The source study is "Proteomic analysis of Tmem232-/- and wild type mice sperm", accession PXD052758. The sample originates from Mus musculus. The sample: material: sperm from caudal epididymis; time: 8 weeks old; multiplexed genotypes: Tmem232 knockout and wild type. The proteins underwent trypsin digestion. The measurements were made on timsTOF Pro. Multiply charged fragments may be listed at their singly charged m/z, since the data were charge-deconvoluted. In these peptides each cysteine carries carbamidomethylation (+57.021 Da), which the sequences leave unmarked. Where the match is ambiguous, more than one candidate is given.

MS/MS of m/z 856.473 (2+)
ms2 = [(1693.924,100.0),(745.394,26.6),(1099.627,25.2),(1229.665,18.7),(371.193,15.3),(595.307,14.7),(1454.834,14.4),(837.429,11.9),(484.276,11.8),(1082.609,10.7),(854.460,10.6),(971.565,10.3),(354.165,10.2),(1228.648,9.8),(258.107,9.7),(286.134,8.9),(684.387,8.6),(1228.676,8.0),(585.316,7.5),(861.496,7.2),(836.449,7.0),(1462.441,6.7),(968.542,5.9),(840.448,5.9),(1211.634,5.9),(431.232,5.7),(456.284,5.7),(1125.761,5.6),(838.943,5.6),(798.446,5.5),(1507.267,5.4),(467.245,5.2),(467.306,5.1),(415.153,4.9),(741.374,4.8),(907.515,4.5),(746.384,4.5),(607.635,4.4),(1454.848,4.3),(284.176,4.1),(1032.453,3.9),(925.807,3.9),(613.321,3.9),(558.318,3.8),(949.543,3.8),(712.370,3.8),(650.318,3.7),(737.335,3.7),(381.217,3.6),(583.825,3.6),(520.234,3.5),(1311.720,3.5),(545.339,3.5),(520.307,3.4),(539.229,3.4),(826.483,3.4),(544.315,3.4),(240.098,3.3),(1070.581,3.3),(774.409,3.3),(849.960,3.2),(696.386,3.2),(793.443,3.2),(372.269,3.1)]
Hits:
1. QEIIEQLLSNIFHK | 0.99
PTMs: none | Elemental formula: C78H126N20O23 | Theoretical neutral mass: 1710.9305 Da | Cleavages seen: 10 of 13 | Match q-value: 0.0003 | Source protein: Serine/threonine-protein phosphatase 6 regulatory subunit 3 (Ppp6r3, Q922D4) | Position in protein: 245-258 | Taxon: Mus musculus | Neutral mass: 1710.931 Da
Fragment matches: 284.176 y(2); 431.232 y(3); 544.315 y(4); 745.394 y(6); 971.565 y(8); 1099.627 y(9); 1228.676 y(10); 1454.834 y(12); 258.107 b(2); 371.193 b(3); 484.276 b(4); 613.321 b(5); 741.374 b(6); 854.460 b(7); 1082.609 y(9)-NH3; 1211.634 y(10)-NH3; 240.098 b(2)-H2O; 354.165 b(3)-NH3; 467.245 b(4)-NH3; 595.307 b(5)-H2O; 836.449 b(7)-H2O; 837.429 b(7)-NH3; 949.543 b(8)-H2O; 774.409 b(13)-H2O²⁺; 456.284 a(4)